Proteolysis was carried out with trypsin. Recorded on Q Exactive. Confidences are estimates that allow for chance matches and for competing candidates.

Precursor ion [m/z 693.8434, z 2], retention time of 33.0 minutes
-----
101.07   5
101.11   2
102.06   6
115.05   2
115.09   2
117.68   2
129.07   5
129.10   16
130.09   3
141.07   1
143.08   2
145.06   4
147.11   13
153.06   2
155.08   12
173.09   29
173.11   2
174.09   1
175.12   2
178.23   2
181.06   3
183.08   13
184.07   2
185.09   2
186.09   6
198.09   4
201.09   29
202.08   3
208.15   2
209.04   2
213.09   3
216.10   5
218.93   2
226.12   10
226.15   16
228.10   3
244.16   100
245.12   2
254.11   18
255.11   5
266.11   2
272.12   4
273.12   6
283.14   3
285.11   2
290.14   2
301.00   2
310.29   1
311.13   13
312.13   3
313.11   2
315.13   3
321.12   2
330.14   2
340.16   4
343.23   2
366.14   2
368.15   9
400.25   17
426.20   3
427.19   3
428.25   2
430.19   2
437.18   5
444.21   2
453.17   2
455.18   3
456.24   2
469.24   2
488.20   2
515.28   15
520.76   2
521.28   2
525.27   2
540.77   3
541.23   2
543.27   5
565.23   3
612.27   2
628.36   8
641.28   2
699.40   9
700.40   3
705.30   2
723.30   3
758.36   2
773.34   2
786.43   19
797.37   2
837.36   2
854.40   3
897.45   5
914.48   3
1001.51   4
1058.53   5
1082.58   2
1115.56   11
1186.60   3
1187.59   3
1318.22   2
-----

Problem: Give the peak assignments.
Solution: 147.11: y1 | 244.16: y2 | 343.23: y3 | 400.25: y4 | 515.28: y5 | 628.36: y6 | 699.40: y7 | 786.43: y8 | 914.48: y9 | 1001.51: y10 | 1058.53: y11 | 1115.56: y12 | 1186.60: y13 | 201.09: b2 | 272.12: b3 | 129.10: y1-18 | 130.09: y1-17 | 226.15: y2-18 | 897.45: y9-17 | 520.76: y11-18^2 | 183.08: b2-18 | 254.11: b3-18 | 311.13: b4-18 | 368.15: b5-18 | 455.18: b6-18 | 854.40: b10-18 | 102.06: a1 | 173.09: a2 | 115.05: int. GG | 115.09: int. AA-28 | 129.07: int. AG | 143.08: int. AA | 145.06: int. GS | 184.07: int. GGS-18 | 186.09: int. AGG | 198.09: int. SQ-18 | 202.08: int. GGS | 216.10: int. SQ | 255.11: int. GSQ-18 | 273.12: int. GSQ | 330.14: int. GGSQ | 101.07: Imm-Q | 101.11: Imm-K

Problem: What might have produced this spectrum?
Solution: EAAGGSQSALDGVPK [confident]

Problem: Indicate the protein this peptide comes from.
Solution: Nucleoside triphosphate pyrophosphohydrolase (mazG, A0A0K2G994), residues 126 to 140.

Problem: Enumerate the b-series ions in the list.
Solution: b2 and b3.